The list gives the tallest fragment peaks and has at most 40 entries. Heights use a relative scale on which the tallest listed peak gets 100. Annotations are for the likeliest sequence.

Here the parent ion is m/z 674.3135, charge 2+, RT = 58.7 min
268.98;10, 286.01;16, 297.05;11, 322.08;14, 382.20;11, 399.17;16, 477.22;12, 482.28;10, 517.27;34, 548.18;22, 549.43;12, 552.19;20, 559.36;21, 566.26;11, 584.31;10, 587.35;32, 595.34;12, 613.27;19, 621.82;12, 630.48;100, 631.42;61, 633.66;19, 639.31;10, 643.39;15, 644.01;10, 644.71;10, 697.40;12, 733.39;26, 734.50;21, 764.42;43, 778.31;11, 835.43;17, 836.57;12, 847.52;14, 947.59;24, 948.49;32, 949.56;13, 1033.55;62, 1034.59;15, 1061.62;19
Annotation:
mz,ion
322.08,y2
552.19,y4
764.42,y6
835.43,y7
1033.55,y9
517.27,y9 2+
584.31,b6
697.40,b7
297.05,b3-H2O
566.26,b6-H2O
1034.59,y9 M+1
Rank 1: EGQPTAIVDDM[Oxidation]R
Probability correct: 0.99
Modifications: oxidation on M11 | Explained intensity: 29% | Neutral mass: 1346.612 Da | Residues the ladder does not order: E1-Q3, P4-T5, M11-R12

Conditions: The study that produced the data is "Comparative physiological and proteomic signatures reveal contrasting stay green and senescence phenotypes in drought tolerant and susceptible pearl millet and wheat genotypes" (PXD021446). The study's record names Triticum aestivum and [Pennisetum] glaucum subsp. monodii. Conditions of this sample: extract: total protein, SDS-PAGE pre-fractionated, in-gel tryptic digest. The peptides result from digestion with trypsin. Measured on LTQ Orbitrap Elite (CID). Fragment masses are of low resolution, good to about 0.5 m/z.